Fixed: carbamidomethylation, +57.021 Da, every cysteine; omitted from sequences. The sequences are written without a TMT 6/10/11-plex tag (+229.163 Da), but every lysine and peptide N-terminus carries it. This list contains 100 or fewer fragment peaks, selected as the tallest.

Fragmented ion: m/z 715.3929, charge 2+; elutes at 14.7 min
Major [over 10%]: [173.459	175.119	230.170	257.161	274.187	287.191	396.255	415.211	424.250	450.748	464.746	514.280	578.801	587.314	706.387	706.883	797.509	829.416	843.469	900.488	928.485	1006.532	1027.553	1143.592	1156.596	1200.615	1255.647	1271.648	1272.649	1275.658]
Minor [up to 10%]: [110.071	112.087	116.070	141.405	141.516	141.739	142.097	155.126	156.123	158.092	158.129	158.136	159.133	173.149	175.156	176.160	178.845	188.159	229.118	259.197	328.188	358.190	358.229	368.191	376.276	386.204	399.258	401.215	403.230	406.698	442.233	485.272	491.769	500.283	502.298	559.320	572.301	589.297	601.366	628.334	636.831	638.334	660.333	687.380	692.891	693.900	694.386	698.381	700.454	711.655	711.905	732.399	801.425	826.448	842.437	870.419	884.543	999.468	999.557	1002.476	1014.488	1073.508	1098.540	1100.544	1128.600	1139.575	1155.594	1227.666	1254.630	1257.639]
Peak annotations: y(1) +R = 175.119, y(2) +V = 274.187, y(3) +E = 403.230, y(4) +V = 502.298, y(5) +V = 601.366, y(7) +QN = 843.469, y(8) +Y = 1006.532, y(9) +H = 1143.592, y(9)^2+ = 572.301, b(1) +G = 287.191, b(2) +H = 424.250, b(3) +Y = 587.314, b(5) +QN = 829.416, b(5)^2+ = 415.211, b(6) +V = 928.485, b(6)^2+ = 464.746, b(7) +V = 1027.553, b(7)^2+ = 514.280, b(8) +E = 1156.596, b(8)^2+ = 578.801, b(9)^2+ +V = 628.334, y(1)-NH3 = 158.092, y(2)-NH3 = 257.161, y(3)-NH3 = 386.204, y(4)-NH3 = 485.272, y(6)-NH3 = 698.381, y(7)-NH3 = 826.448, b(5)-NH3^2+ = 406.698, b(8)-NH3 = 1139.575, a(1) = 259.197, a(2) = 396.255, a(3) = 559.320, a(5) = 801.425, a(6) = 900.488, a(7) = 999.557, a(8) = 1128.600, p-H2O^2+ = 706.387, p-NH3^2+ = 706.883, internal VE = 229.118, internal VVE = 328.188, internal NVVE = 442.233, immonium H = 110.071, immonium R-NH3 = 112.087, tag ion = 230.170
First choice: GHYQNVVEVR
Confidence: 0.99
Modifications: only the fixed ones
Theoretical neutral mass: 1428.7677 Da
Error: +2.5 ppm
Organism: Homo sapiens
Precursor neutral mass: 1428.771 Da
Order not fixed by the main ion series: Q4-N5

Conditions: The origin of the sample is Homo sapiens. The proteins had been digested by trypsin. Which instrument and fragmentation? Orbitrap Fusion and HCD.